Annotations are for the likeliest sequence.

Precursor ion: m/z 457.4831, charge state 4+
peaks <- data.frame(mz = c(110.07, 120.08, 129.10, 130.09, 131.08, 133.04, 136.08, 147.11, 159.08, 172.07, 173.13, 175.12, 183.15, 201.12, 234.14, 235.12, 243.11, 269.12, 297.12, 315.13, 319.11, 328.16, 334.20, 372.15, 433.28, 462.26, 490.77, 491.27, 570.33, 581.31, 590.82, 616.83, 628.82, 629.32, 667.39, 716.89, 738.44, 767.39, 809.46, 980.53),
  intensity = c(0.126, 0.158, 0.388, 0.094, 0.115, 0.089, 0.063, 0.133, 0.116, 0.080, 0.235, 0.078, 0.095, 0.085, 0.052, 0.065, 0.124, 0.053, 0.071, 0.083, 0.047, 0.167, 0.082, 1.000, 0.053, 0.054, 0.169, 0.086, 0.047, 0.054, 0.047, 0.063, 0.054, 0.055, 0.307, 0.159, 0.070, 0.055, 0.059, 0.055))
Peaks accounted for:
110.07 Imm-H
129.10 y1-H2O
130.09 y1-NH3
131.08 a2
133.04 Imm-C(cam)
147.11 y1
159.08 b2
234.14 y2
243.11 int GNA
319.11 b3
334.20 y6++
433.28 y4
462.26 y9++
490.77 y10++
570.33 y5
590.82 y12++
667.39 y6
809.46 y8
980.53 y10
ID: SAC(cam)SLQSLGNAAPHAKSK
Certainty: firm, 99%
Modified residues: carbamidomethylation on C3
Bond coverage: 11 of 17

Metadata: The sample: run type: standard. Precursor fragmentation: HCD. These are synthetic peptides, not a digest.